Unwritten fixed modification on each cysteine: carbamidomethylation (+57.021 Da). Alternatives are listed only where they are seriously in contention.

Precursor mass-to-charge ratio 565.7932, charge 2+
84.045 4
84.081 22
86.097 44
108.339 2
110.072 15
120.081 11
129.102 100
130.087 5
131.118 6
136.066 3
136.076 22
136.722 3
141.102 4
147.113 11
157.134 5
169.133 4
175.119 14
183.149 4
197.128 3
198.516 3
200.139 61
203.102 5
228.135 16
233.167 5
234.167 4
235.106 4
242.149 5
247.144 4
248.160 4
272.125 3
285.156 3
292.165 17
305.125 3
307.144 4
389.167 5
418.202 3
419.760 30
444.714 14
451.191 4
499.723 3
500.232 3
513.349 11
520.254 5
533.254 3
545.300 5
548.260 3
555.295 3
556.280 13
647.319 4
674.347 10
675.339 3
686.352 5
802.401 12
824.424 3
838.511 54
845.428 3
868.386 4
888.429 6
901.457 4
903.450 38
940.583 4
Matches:
1. NITQEELQR - 95%
Molecular formula: C46H79N15O18
Explained intensity: 30%
Protein match: Eukaryotic translation initiation factor 3 subunit A (PSYICH_LOCUS3804, A0A9P0CN51)
Residues: 312-320
Measured neutral mass: 1129.572 Da
Fragment assignments:
y1	175.119
y4	545.300
y5	674.347
y6	802.401
y7	903.450
b2	228.135
a2	200.139
int. QEEL	500.232
E-H2O immonium	84.045
L/I immonium	86.097

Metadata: The material is from Psylliodes chrysocephalus. The enzyme used for digestion was trypsin. Which instrument and fragmentation? Q Exactive and HCD.